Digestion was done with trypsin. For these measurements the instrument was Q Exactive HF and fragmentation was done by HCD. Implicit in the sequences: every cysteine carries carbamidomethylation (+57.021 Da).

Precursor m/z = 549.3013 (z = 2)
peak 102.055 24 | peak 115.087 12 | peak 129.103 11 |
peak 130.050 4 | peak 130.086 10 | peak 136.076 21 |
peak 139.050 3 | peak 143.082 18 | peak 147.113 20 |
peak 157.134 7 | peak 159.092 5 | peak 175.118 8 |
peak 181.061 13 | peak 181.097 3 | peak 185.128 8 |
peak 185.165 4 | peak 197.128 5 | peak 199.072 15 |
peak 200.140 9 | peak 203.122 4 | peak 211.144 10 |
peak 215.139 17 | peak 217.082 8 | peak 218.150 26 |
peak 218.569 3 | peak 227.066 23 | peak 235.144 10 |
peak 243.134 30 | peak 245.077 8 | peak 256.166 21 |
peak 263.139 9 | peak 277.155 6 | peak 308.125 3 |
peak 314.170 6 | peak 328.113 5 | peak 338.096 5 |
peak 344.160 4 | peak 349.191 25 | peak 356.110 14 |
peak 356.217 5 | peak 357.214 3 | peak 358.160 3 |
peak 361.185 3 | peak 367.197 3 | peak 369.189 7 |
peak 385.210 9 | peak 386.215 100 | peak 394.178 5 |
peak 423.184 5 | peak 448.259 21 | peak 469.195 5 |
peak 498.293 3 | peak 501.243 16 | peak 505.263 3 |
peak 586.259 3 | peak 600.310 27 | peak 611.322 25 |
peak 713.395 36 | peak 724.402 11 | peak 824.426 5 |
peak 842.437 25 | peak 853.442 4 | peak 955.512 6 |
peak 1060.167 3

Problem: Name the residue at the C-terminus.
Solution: That is arginine (R).

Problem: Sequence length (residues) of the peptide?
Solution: The peptide has 10 residues.

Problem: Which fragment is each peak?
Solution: 175.118 -> y1 +R | 386.215 -> y3 +PN | 501.243 -> y4 +D | 600.310 -> y5 +V | 713.395 -> y6 +L | 842.437 -> y7 +E | 143.082 -> b2 +AA | 256.166 -> b3 +L | 385.210 -> b4 +E | 498.293 -> b5 +L | 369.189 -> y3-NH3 | 824.426 -> y7-H2O | 367.197 -> b4-H2O | 115.087 -> a2 | 357.214 -> a4 | 314.170 -> int ALE | 356.217 -> int LEL | 102.055 -> Imm-E

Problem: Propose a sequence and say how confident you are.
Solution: AALELVDPNR
Confidence in the match: 0.99

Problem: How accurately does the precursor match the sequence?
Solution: Calculated m/z: 549.3011; error: +0.3 ppm.

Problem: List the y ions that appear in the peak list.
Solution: y1, y3, y4, y5, y6 and y7.